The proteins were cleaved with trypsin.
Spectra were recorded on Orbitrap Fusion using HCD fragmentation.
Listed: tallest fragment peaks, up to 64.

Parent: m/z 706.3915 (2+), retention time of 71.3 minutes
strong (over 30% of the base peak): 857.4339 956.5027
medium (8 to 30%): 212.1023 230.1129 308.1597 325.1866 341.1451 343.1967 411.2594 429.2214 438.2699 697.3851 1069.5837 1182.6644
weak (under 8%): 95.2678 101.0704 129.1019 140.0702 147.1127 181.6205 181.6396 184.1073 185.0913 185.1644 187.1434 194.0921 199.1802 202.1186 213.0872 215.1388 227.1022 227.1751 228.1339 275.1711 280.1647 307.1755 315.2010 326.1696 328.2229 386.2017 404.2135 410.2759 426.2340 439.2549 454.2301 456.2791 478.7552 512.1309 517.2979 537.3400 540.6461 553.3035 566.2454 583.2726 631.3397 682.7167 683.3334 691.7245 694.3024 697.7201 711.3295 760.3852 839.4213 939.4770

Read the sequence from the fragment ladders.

Charge 2+ and m/z 706.3915 put the neutral mass of the precursor at 1410.768 Da.

y-ion series, C-terminus onward, starting at 19.018 (water plus a proton):
y1 147.1127: +128.0949 = K
y(n) 275.1711: +128.0584 = perhaps Q, or A + G (order unknown)
y(n) 404.2135: +129.0424 = E
y(n) 517.2979: +113.0844 = L/I
y(n) 631.3397: +114.0418 = N
y(n) 760.3852: +129.0455 = E
y(n) 857.4339: +97.0487 = P
y(n) 956.5027: +99.0688 = V
y(n) 1069.5837: +113.0810 = L/I
y(n) 1182.6644: +113.0807 = L/I
Whole peptide (MH+) minus the last y ion: 229.11 = perhaps Q + T (order unknown)

Take a proton (1.007) as the start and read the b series from the N-terminus:
b2 230.1129: +229.1056 = perhaps Q + T (order unknown)
b3 343.1967: +113.0838 = L/I
b4 456.2791: +113.0824 = L/I

Reading, N- to C-terminus: {229.1056}LLVPENLE{128.0584}K (unresolved stretches are given as masses). Leu and Ile weigh the same, so both are written L.

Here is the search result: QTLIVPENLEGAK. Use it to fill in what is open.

The gap of 229.1056 is QT, calculated 229.106.
The gap of 128.0584 is GA, calculated 128.059.
Peptide mass: 1410.772 Da (calculated).

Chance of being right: 99%
Fragment ions: 101.0704 a1, 129.1019 y1-H2O, 147.1127 y1, 187.1434 internal-TL-CO, 199.1802 internal-LI-CO, 202.1186 a2, 212.1023 b2-H2O, 213.0872 b2-NH3, 215.1388 internal-TL, 227.1022 internal-PE, 227.1751 internal-LI, 228.1339 internal-NL, 230.1129 b2, 275.1711 y3, 315.2010 a3, 325.1866 b3-H2O, 326.1696 b3-NH3, 328.2229 internal-TLI, 341.1451 internal-PEN, 343.1967 b3, 386.2017 y4-H2O, 404.2135 y4, 429.2214 y8^2, 438.2699 b4-H2O, 439.2549 b4-NH3, 454.2301 internal-PENL, 456.2791 b4, 478.7552 y9^2, 517.2979 y5, 537.3400 b5-H2O, 583.2726 internal-PENLE, 631.3397 y6, 697.3851 parent-H2O^2, 760.3852 y7, 839.4213 y8-H2O, 857.4339 y8, 939.4770 y9-NH3, 956.5027 y9, 1069.5837 y10, 1182.6644 y11